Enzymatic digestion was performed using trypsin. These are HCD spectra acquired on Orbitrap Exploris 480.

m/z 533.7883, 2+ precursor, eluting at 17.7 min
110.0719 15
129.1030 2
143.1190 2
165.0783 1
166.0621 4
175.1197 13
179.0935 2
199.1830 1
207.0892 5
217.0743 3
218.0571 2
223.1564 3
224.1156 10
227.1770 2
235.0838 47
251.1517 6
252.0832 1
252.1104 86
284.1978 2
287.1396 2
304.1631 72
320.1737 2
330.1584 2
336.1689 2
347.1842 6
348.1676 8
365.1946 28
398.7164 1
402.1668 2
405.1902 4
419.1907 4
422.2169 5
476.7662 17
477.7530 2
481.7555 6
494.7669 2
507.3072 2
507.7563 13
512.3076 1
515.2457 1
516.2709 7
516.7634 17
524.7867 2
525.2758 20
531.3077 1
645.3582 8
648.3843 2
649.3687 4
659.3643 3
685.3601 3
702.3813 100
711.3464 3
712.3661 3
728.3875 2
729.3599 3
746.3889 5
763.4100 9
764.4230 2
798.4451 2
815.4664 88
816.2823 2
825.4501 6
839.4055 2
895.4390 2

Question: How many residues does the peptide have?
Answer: Number of residues: 9.

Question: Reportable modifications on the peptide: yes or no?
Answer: Negative.

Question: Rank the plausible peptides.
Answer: {"NHLGLIDER": "high"}

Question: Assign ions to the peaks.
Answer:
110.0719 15 imm. H
129.1030 2 none
143.1190 2 none
165.0783 1 none
166.0621 4 none
175.1197 13 y1
179.0935 2 none
199.1830 1 int. LI-CO
207.0892 5 none
217.0743 3 none
218.0571 2 none
223.1564 3 int. HL-CO
224.1156 10 a2
227.1770 2 int. LI
235.0838 47 b2-NH3
251.1517 6 int. HL
252.0832 1 none
252.1104 86 b2
284.1978 2 int. LGL
287.1396 2 y2-NH3
304.1631 72 y2
320.1737 2 none
330.1584 2 none
336.1689 2 none
347.1842 6 b3-H2O
348.1676 8 b3-NH3
365.1946 28 b3
398.7164 1 none
402.1668 2 y3-NH3
405.1902 4 b4-NH3
419.1907 4 y3
422.2169 5 b4
476.7662 17 y8^2
477.7530 2 none
481.7555 6 none
494.7669 2 none
507.3072 2 none
507.7563 13 none
512.3076 1 none
515.2457 1 y4-NH3
516.2709 7 none
516.7634 17 none
524.7867 2 p-H2O^2
525.2758 20 p-NH3^2
531.3077 1 none
645.3582 8 y5
648.3843 2 b6
649.3687 4 none
659.3643 3 none
685.3601 3 y6-NH3
702.3813 100 y6
711.3464 3 none
712.3661 3 none
728.3875 2 none
729.3599 3 none
746.3889 5 b7-NH3
763.4100 9 b7
764.4230 2 none
798.4451 2 y7-NH3
815.4664 88 y7
816.2823 2 none
825.4501 6 none
839.4055 2 none
895.4390 2 none

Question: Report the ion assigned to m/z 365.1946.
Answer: That's b3 at m/z 365.1946, in other words the first 3 residues (NHL), charge 1+.

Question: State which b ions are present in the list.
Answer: b2, b3, b4, b6 and b7.

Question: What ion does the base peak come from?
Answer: The ion observed at m/z 702.3813 is y6. It represents the last 6 residues (GLIDER), charge 1+.